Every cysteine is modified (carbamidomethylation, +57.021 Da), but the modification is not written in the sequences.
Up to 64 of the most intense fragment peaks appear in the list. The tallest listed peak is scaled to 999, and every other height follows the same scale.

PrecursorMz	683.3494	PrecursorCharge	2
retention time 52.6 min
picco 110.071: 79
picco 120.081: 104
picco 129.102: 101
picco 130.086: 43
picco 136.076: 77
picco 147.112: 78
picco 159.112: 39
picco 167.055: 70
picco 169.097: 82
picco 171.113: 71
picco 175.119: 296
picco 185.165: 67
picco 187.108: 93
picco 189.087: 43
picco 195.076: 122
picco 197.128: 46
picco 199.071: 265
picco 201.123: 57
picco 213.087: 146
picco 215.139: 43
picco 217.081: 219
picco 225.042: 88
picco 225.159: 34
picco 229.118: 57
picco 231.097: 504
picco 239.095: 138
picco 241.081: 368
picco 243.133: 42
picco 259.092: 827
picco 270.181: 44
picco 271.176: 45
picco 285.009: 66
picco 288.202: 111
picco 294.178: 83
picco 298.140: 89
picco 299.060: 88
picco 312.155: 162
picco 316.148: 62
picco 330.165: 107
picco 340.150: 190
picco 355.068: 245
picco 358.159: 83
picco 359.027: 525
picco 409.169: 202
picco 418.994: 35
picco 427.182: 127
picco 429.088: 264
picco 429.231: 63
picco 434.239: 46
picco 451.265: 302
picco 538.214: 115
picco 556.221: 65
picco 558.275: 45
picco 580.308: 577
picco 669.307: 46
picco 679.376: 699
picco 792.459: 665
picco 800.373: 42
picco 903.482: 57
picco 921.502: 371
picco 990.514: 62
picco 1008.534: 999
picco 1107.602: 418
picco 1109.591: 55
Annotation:
- 175.119: y1 +R
- 288.202: y2 +L
- 451.265: y3 +Y
- 580.308: y4 +E
- 679.376: y5 +V
- 792.459: y6 +L
- 921.502: y7 +E
- 1008.534: y8 +S
- 1107.602: y9 +V
- 259.092: b2 +EE
- 358.159: b3 +V
- 271.176: y2-NH3
- 434.239: y3-NH3
- 990.514: y8-H2O
- 241.081: b2-H2O
- 340.150: b3-H2O
- 427.182: b4-H2O
- 556.221: b5-H2O
- 669.307: b6-H2O
- 231.097: a2
- 330.165: a3
- 159.112: int. VS-CO
- 169.097: int. VS-H2O
- 187.108: int. VS
- 189.087: int. SE-CO
- 199.071: int. SE-H2O
- 201.123: int. EV-CO
- 215.139: int. EL-CO
- 217.081: int. SE
- 229.118: int. EV
- 243.133: int. EL
- 298.140: int. EVS-H2O
- 316.148: int. EVS
- 429.231: int. VSEL
- 136.076: imm(Y)
Leading candidate: EEVSELVEYLR
Conf.: 0.99
Mods: none | Monoisotopic mass: 1364.6824 Da | Mass error: +1.4 ppm | Backbone bonds with an ion: 9 of 10 | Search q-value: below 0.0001 | Observed mass: 1364.684 Da

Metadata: Enzyme: trypsin. Peptides were fragmented with HCD and the spectra were recorded on Q Exactive.